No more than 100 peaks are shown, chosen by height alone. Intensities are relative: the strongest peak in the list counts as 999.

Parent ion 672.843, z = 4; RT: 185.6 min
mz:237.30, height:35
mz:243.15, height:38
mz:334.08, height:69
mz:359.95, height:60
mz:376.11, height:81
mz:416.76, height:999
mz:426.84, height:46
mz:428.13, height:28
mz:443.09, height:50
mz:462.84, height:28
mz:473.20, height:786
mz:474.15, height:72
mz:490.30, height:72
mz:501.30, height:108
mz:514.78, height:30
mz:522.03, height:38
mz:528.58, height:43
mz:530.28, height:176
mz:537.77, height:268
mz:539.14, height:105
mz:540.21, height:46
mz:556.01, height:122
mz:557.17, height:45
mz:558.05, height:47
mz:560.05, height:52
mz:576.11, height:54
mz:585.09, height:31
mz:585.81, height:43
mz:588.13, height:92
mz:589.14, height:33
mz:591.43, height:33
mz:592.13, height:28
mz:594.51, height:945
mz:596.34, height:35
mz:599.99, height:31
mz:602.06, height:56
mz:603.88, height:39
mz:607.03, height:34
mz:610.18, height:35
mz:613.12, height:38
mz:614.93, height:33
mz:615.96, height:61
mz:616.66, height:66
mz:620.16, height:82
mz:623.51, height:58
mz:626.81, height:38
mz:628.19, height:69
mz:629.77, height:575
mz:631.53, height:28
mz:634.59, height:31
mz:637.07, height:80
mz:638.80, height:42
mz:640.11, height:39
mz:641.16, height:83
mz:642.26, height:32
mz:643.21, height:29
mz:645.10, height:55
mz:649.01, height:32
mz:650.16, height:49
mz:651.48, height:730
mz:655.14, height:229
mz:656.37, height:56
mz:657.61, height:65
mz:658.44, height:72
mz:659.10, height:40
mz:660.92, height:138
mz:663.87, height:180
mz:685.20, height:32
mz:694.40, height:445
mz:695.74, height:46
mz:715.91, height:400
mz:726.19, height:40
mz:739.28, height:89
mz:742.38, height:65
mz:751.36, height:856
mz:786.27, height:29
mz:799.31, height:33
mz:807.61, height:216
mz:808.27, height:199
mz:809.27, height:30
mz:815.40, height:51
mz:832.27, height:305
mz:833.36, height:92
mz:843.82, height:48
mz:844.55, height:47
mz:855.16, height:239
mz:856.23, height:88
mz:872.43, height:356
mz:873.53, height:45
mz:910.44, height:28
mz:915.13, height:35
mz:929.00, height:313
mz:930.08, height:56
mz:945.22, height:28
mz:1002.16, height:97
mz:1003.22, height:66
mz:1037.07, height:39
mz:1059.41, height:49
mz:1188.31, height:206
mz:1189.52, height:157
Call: [TMT6plex]-EYFGEFGEIEAIELPM[Oxidation]DPK[TMT6plex]
Probability: 0.99
Modifications: a TMT 6/10/11-plex tag on the N-terminus, oxidation on M16 and a TMT 6/10/11-plex tag on K19
Molecular formula: C118[13C]8H188N22[15N]2O38S
Calculated mass: 2687.3446 Da
Matched intensity: 68%
Backbone bonds with an ion: 15 of 18
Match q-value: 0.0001
Species: Homo sapiens
Measured neutral mass: 2687.343 Da
Order not shown by the fragments: E1-Y2, F3-G4, P15-M16
Marked peaks: y5++ = 416.76 | y8++ or b8++ = 594.51 | b11++ = 751.36 | y2 = 473.20 | b9++ = 651.48 | y9++ = 629.77 | y10++ = 694.40 | b10++ = 715.91 | b13++ = 872.43 | b14++ = 929.00 | y5 = 832.27 | y7++ = 537.77 | b5 = 855.16 | b12++ = 807.61 | b8 = 1188.31 | b7++ = 530.28 | b6 = 1002.16 | y5 iso1 = 833.36 | y3 = 588.13 | b5 iso1 = 856.23 | a3 = 641.16 | y1 = 376.11 | y2 iso1 = 474.15 | b6 iso1 = 1003.22 | b7 = 1059.41 | y13++ = 843.82 | b4 = 726.19 | b2 = 522.03 | y3 iso1 = 589.14

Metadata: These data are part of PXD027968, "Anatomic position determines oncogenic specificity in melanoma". Source species: Homo sapiens. Proteins were digested with trypsin. Instrument and fragmentation method: Orbitrap Fusion Lumos, CID. The fragment scans are low resolution (about ±0.5 m/z).